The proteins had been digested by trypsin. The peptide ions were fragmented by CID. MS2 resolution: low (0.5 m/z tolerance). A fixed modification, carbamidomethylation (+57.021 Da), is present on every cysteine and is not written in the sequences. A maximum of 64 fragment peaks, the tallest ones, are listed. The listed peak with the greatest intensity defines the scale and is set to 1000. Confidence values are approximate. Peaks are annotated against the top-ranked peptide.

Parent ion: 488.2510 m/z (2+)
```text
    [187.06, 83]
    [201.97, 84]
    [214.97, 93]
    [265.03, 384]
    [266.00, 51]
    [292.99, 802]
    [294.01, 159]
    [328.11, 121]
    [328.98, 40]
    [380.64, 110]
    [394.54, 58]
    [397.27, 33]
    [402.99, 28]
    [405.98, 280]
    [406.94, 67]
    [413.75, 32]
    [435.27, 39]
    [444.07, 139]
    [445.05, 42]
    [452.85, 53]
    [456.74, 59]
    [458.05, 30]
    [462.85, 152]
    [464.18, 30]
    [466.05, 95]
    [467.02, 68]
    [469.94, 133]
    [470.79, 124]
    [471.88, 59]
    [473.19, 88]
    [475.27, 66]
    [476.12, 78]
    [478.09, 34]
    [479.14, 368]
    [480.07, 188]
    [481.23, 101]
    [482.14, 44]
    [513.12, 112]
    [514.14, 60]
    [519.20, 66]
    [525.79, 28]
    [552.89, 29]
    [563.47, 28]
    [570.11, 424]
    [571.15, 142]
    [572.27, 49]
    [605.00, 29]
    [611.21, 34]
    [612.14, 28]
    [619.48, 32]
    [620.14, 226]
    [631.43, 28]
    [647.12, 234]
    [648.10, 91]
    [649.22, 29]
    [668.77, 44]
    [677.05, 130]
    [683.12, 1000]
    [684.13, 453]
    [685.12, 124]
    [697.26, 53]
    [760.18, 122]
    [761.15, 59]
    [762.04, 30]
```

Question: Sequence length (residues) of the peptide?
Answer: Peptide length = 8 residues.

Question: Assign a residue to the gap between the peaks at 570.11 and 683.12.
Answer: Measured gap 113.01 versus residue mass 113.08: a match to leucine or isoleucine (L/I).

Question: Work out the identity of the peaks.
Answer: 513.12 = y4, 570.11 = y5 +G, 683.12 = y6 +L, 292.99 = b2 +YE, 405.98 = b3 +L, 265.03 = a2, 479.14 = precursor-H2O^2+, 406.94 = b3 isotope, 571.15 = y5 isotope, 684.13 = y6 isotope

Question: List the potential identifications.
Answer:
  YELGPFIH (0.85)
  something unlisted (0.15)

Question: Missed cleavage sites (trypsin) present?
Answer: No missed cleavages.

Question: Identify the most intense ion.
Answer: m/z 683.12 = y6; the last 6 residues (LGPFIH), charge 1+.